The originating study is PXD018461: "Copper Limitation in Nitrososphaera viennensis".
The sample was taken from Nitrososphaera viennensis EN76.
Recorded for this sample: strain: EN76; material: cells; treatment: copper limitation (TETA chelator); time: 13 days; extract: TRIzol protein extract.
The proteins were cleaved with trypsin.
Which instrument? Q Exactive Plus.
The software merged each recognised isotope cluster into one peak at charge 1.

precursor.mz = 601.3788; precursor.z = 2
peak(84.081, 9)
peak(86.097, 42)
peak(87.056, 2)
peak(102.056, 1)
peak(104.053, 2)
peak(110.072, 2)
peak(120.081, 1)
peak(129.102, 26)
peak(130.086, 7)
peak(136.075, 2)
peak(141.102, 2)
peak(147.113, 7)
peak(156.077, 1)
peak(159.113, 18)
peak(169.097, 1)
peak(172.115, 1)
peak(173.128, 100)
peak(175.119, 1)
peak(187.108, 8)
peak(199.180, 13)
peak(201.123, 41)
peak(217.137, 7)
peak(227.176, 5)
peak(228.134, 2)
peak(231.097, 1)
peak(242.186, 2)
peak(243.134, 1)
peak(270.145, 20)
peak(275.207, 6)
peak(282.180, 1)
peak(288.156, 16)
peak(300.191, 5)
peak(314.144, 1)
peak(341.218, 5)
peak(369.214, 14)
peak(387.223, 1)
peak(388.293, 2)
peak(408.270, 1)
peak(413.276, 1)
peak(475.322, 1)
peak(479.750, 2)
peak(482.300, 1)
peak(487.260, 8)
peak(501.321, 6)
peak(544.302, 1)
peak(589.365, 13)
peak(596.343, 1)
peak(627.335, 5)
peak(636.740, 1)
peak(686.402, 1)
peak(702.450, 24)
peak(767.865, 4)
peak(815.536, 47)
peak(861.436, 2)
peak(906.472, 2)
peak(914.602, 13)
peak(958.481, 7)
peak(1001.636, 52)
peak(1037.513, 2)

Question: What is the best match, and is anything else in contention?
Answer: SLSVLINSLKK
How sure: 99%

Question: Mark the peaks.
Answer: 173.13 = a2, 1001.64 = y9, 815.54 = y7, 86.10 = L/I immonium, 201.12 = b2, 129.10 = y1-H2O, 702.45 = y6, 270.15 = b3-H2O, 159.11 = int. SV-CO, 288.16 = b3, 369.21 = b4-H2O, 914.60 = y8, 589.37 = y5, 199.18 = int. LI-CO, 84.08 = K-NH3 immonium, 187.11 = int. SV, 147.11 = y1, 130.09 = y1-NH3, 501.32 = y9++, 275.21 = y2, 341.22 = int. LIN, 227.18 = int. LI, 300.19 = int. LSV, 388.29 = y3, 87.06 = N immonium, 228.13 = int. IN, 242.19 = int. LK, 282.18 = int. LSV-H2O, 475.32 = y4, 408.27 = y7++, 482.30 = b5-H2O, 387.22 = b4, 169.10 = int. SV-H2O, 413.28 = int. LSVL

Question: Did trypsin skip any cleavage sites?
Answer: Total missed: 1 (after K10).

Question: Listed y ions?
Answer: y1, y2, y3, y4, y5, y6, y7, y8 and y9.